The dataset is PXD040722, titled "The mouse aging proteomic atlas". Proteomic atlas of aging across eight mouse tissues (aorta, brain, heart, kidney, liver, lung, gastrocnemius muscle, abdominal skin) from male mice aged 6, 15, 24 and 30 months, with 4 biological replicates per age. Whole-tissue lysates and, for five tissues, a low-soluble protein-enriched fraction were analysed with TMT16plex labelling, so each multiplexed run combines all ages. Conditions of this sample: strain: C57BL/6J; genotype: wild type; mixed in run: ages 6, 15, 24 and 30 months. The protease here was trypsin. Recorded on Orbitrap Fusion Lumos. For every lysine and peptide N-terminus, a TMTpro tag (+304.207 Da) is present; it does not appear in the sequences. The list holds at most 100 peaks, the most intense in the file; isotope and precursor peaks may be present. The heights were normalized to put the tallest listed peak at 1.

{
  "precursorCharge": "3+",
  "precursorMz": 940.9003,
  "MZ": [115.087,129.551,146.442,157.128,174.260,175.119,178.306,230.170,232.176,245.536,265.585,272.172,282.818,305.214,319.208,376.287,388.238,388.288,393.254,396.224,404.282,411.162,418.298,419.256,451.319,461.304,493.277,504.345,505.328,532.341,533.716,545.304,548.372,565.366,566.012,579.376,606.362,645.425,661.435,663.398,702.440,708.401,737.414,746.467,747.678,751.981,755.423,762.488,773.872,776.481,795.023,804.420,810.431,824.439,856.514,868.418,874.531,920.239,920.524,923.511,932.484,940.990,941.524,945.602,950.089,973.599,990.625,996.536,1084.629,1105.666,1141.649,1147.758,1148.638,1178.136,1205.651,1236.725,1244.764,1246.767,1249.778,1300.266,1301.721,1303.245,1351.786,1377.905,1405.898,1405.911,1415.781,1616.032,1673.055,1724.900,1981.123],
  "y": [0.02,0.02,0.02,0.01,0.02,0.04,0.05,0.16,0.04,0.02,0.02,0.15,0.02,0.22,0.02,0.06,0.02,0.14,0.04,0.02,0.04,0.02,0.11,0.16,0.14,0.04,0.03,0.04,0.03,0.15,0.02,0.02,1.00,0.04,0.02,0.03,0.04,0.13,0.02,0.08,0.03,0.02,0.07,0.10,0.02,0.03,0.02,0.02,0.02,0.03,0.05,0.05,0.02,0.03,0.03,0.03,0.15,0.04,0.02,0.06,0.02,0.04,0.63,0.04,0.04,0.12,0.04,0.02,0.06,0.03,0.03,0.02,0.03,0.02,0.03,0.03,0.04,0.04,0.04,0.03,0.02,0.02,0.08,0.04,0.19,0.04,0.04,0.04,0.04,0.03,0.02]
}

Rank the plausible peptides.
NILTQVKPLGPQLM[+15.9949]DPK
Estimated probability: 0.99

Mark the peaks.
451.319 -> y1; 548.372 -> y2; 663.398 -> y3; 810.431 -> y4; 923.511 -> y5; 1148.638 -> y7; 1205.651 -> y8; 1415.781 -> y10; 708.401 -> y10 2+; 419.256 -> b1; 532.341 -> b2; 645.425 -> b3; 746.467 -> b4; 874.531 -> b5; 973.599 -> b6; 1405.898 -> b7; 751.981 -> b8 2+; 1616.032 -> b9; 1673.055 -> b10; 1084.629 -> y7-CH4SO; 1141.649 -> y8-CH4SO; 1351.786 -> y10-CH4SO; 856.514 -> b5-H2O; 504.345 -> a2; 945.602 -> a6; 1377.905 -> a7; 396.224 -> internal-LGPQ; 493.277 -> internal-PLGPQ; 606.362 -> internal-PLGPQL; 305.214 -> whole tag

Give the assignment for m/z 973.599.
m/z 973.599: b6, the first 6 residues (NILTQV), charge 1+.